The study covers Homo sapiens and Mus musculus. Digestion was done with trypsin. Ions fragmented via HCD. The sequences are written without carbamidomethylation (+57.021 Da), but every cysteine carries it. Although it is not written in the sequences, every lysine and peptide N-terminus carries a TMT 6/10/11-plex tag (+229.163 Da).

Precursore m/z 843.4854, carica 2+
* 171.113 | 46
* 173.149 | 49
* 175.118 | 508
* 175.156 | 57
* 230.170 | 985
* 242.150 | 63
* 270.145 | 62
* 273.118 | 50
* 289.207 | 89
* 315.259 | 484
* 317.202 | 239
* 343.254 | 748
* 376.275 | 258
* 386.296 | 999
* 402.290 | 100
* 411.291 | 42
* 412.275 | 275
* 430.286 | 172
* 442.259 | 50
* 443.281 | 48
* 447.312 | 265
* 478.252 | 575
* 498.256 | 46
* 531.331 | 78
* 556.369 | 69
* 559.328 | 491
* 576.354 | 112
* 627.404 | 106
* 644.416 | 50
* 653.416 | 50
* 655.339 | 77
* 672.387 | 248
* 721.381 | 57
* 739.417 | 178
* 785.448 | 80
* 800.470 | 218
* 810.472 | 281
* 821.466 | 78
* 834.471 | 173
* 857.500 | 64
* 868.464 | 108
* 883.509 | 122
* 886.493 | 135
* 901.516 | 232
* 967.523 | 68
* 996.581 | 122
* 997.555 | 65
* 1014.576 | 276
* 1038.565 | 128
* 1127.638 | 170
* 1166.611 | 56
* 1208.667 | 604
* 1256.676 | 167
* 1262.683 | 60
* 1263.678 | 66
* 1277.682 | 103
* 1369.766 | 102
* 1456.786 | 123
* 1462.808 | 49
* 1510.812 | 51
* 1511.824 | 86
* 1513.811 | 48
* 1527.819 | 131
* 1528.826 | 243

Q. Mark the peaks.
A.
175.118 y1
785.448 y7
886.493 y8
1127.638 y10
1256.676 y11
1369.766 y12
317.202 b1
430.286 b2
559.328 b3
800.470 b5
901.516 b6
273.118 y2-NH3
655.339 y6-NH3
412.275 b2-H2O
883.509 b6-H2O
996.581 b7-H2O
289.207 a1
402.290 a2
531.331 a3
834.471 precursor-H2O++
270.145 internal PTA
498.256 internal PTALD
230.170 whole tag

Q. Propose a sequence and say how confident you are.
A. SLEIQTLPTALDR [0.99]

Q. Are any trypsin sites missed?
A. Missed cleavages: none.

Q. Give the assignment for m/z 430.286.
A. m/z: 430.286 | Ion: b2 | Description: the first 2 residues (SL), charge 1+

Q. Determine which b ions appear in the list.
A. b1, b2, b3, b5 and b6.